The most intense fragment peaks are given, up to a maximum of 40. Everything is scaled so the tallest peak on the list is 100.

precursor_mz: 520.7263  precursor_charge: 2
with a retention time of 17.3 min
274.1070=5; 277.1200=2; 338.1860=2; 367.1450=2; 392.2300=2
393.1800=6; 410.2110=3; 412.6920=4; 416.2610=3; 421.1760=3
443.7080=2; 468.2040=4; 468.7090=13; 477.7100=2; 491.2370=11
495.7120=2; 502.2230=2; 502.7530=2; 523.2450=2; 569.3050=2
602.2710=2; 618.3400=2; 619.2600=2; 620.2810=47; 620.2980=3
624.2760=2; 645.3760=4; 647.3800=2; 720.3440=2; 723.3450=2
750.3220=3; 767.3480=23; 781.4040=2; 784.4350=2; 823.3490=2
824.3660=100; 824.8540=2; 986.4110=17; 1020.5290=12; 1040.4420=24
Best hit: SEGFEH[Oxidation]YR
Estimated confidence: probable, 90%
Also possible: none close
PTMs: oxidation on H6
Error: +2.0 ppm
Explained intensity: 64%
Backbone bonds with an ion: 5 of 7
Order not shown by the fragments: S1-E2, Y7-R8
Peak labels: b3 (274.1070), internal FE (277.1200), y2 (338.1860), a4 (393.1800), y6^2+ (412.6920), b4 (421.1760), y7-H2O^2+ (468.2040), y3 (491.2370), y4-H2O (602.2710), y4 (620.2810), y5-NH3 (750.3220), y5 (767.3480), y6 (824.3660)

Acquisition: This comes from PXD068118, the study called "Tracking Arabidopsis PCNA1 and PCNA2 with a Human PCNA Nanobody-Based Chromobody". Sample species: Arabidopsis thaliana. Sample conditions: material: flower buds; genotype: pPCNA1-PCNA1-TagRFP expressing; treatment: pull-down with RFP-Trap; extract: formaldehyde cross-linked RFP-Trap immunoprecipitate. Proteolysis: trypsin. The spectra were recorded on timsTOF Pro 2.